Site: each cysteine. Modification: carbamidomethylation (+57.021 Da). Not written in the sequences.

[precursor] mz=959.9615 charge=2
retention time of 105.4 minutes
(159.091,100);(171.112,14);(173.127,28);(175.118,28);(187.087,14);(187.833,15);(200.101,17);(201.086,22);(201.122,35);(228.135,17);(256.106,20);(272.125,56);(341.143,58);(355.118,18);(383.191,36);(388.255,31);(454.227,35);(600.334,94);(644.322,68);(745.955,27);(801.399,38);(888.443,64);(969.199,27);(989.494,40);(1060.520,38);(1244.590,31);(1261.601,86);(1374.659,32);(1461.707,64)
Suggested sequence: EAAWSISNATSGGSPDQIK - 99%
Molecular formula: C81H127N23O31 | Calculated monoisotopic mass: 1917.9068 Da | Explained intensity: 74% | Order taken from the database: E1-A2, S7-N8, G12-S14, P15-D16, Q17-K19
Fragment annotation: 159.091: imm. W, 173.127: int(SI-CO), 201.086: b2, 201.122: int(SI), 272.125: b3, 341.143: int(PDQ), 388.255: y3, 454.227: int(PDQI), 600.334: y5, 801.399: y8, 888.443: y9, 989.494: y10, 1060.520: y11, 1244.590: y13-NH3, 1261.601: y13, 1374.659: y14, 1461.707: y15

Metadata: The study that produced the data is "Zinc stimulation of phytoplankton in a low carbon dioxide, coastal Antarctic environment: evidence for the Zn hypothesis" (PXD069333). Enzyme: trypsin. Run on Orbitrap Fusion.